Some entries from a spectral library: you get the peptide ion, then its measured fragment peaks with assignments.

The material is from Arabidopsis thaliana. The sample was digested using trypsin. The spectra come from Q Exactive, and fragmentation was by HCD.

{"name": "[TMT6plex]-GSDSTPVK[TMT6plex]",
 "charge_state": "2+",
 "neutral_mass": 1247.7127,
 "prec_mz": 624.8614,
 "mass": [149.876,149.891,173.459,230.170,248.180,376.275,403.233,463.308,489.250,519.295,534.346,550.335,570.379,571.842,572.404,576.284,592.357,602.860,615.857,618.365,621.377,649.335,677.329,708.408,733.390,760.477,790.413,805.462,858.438,873.447,877.447,946.469,964.482,1019.568,1033.496,1051.513,1090.588,1091.588,1094.597,1210.714],
 "rel_int": [16,27,17,82,23,62,16,43,67,21,28,15,24,18,61,16,36,54,78,44,33,22,51,38,30,42,24,56,16,22,21,15,15,20,28,27,58,100,80,47],
 "label": ["","","","tag ion","","y1","","","b3","","","","","","y3","b4","","","precursor-H2O++","","","a5","b5","","","y5","","","","b7","","","","","","","","","",""]}
P(correct): 98%

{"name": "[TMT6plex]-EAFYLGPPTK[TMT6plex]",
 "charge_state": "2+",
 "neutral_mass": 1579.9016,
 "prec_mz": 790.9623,
 "mass": [110.071,173.454,230.170,248.180,331.217,359.212,376.275,430.249,447.313,502.789,549.328,560.397,567.306,574.379,577.317,671.428,675.423,684.002,712.385,727.017,728.450,740.380,763.367,763.701,772.702,774.492,775.505,841.533,845.530,853.466,867.742,910.488,953.438,1002.171,1002.510,1004.601,1024.997,1025.497,1423.787,1425.796],
 "rel_int": [23,17,90,100,16,34,46,36,19,12,15,32,12,18,62,81,28,20,17,16,98,73,18,15,14,22,11,34,12,46,18,48,17,12,14,20,13,21,26,26],
 "label": ["","","tag ion","","a1","b1","y1","b2","","","a3","","","y3","b3","y4","","","a4","","y5","b4","","","","","","y6","","b5","","b6","","","","y7","","","",""]}
P(correct): 90%

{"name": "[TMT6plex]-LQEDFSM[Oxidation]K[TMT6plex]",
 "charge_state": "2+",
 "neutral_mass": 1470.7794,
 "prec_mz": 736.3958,
 "mass": [143.117,173.444,173.463,175.118,230.169,248.180,273.213,301.244,315.258,343.253,376.274,433.296,459.312,471.312,546.346,600.353,687.385,693.413,695.390,695.890,703.901,704.397,715.381,727.396,727.884,728.886,808.441,834.452,862.452,937.472,949.474,1030.513,1048.520,1065.542,1094.528,1178.625,1249.659,1250.664,1313.674,1314.666],
 "rel_int": [3,2,3,2,18,7,2,3,4,6,5,2,3,3,2,2,4,7,2,3,11,100,12,3,2,3,3,2,4,3,3,3,2,4,2,3,5,13,2,4],
 "label": ["","","","","tag ion","","","","a1","b1","y1","","y2-CH4SO","b2","y3-CH4SO","b3","a4","y4-CH4SO","","","","precursor-CH4SO++","b4","precursor-H2O++","precursor-NH3++","","y5-CH4SO","a5","b5","","b6","","","y7-CH4SO","","","","","",""]}
P(correct): 99%